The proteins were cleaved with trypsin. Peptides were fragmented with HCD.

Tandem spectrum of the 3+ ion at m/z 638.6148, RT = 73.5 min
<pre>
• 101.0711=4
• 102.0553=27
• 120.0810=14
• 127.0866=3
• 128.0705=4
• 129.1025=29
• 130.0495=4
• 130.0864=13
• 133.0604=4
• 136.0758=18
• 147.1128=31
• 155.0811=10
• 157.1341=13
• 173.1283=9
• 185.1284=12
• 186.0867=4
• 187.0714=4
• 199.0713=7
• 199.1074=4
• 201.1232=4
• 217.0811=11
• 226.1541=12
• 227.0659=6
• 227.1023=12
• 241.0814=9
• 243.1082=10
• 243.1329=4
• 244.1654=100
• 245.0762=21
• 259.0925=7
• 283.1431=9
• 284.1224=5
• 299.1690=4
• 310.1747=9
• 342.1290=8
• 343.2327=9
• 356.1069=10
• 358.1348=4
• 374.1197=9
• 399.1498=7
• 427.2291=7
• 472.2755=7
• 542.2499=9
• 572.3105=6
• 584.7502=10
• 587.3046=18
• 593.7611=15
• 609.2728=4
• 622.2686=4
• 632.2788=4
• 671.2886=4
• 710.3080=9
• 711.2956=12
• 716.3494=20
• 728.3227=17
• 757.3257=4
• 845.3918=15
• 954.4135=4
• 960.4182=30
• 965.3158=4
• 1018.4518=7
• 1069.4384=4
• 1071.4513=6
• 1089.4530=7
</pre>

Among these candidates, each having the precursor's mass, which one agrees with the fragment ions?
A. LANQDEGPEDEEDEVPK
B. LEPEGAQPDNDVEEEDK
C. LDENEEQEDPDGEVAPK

(A)
Number of matched b and y ions: 19 for A, 2 for B and 2 for C.

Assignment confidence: secure
Assigned peaks:
101.0711: imm(Q)
102.0553: imm(E)
127.0866: int GP-CO
129.1025: y1-H2O
130.0864: y1-NH3
147.1128: y1
155.0811: int GP
157.1341: a2
185.1284: b2
186.0867: int AN
187.0714: int EG
199.1074: int PE-CO
217.0811: int DE-CO
226.1541: y2-H2O
227.0659: int DE-H2O
227.1023: int PE
241.0814: int EE-H2O
243.1082: int NQ
244.1654: y2
245.0762: int DE
259.0925: int EE
284.1224: int EGP
299.1690: b3
342.1290: int PED
343.2327: y3
356.1069: int EDE-H2O
358.1348: int NQD
374.1197: int EDE
399.1498: int DEGP
427.2291: b4
472.2755: y4
542.2499: b5
584.7502: y10-H2O++
587.3046: y5
593.7611: y10++
622.2686: y11++
671.2886: b6
710.3080: b7-H2O
711.2956: b7-NH3
716.3494: y6
728.3227: b7
845.3918: y7
954.4135: b9
960.4182: y8
1069.4384: b10
1071.4513: y9-H2O
1089.4530: y9